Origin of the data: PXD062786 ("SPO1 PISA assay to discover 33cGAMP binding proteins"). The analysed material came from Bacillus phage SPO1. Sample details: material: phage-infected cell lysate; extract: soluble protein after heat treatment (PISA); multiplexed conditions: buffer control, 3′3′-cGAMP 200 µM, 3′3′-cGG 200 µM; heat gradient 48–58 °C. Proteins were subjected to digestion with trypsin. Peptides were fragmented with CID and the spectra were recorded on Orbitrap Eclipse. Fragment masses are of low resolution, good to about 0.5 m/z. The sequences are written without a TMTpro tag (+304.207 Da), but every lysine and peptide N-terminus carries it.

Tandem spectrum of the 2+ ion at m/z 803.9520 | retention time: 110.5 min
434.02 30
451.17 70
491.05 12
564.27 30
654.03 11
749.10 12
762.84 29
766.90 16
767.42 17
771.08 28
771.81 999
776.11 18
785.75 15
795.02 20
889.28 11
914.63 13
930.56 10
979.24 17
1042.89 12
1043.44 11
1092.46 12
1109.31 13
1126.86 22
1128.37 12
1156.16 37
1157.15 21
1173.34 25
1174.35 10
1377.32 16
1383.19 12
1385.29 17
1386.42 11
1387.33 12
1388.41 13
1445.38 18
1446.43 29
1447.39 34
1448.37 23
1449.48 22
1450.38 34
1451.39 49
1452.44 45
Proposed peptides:
1. EGYLM(ox)EIK	0.90
Formula: C60[13C]14H121N11[15N]4O21S
Theoretical neutral mass: 1605.8933 Da
Precursor mass error: -2.4 ppm
Share of listed intensity explained: 9%
Stretches of unproven order: G2-E6
What each peak is: 451.17 is y1, 564.27 is y2, 1173.34 is y7, 434.02 is b1, 1174.35 is y7 M+1